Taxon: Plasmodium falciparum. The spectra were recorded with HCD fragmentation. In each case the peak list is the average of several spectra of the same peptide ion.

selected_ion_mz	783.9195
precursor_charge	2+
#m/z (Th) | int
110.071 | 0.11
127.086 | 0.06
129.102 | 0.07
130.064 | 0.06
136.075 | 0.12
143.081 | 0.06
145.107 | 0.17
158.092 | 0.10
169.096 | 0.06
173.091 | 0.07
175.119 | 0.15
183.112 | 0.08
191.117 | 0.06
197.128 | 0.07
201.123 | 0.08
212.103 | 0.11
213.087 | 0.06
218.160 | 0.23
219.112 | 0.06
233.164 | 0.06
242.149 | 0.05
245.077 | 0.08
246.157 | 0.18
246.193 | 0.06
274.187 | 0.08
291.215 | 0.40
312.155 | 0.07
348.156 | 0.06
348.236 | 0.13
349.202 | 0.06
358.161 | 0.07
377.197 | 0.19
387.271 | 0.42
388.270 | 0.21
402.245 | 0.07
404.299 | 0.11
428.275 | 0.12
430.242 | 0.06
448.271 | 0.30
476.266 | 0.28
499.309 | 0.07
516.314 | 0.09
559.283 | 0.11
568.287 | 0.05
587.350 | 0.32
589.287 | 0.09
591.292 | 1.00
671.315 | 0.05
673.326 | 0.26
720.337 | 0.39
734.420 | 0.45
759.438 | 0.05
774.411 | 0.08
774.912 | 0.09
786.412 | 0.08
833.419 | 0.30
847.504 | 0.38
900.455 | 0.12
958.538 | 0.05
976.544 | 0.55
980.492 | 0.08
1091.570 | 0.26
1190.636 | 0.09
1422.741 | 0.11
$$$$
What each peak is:
y1 +R	175.12
y2 +V	274.19
y3 +I	387.27
y4 +E	516.31
y5 +A	587.35
y6 +F	734.42
y7 +L	847.50
y8 +E	976.54
y9 +D	1091.57
y10 +V	1190.64
b1 +(+144.10)-T	246.16
b2 +M	377.20
b3 +V	476.27
b4 +D	591.29
b5 +E	720.34
b6 +L	833.42
b7 +F	980.49
y1-NH3	158.09
y8-H2O	958.54
a1	218.16
a2	349.20
a3	448.27
prec-H2O 2+	774.91
internal-FA-CO	191.12
internal-FA	219.11
internal-DE	245.08
internal-FAE	348.16
internal-DEL	358.16
whole tag	145.11
y3 M+1	388.27
Peptide: (+144.10)-TMVDELFAEIVR
Probability correct: 0.99
PTMs: an iTRAQ 4-plex tag on the N-terminus
Intensity explained: 68%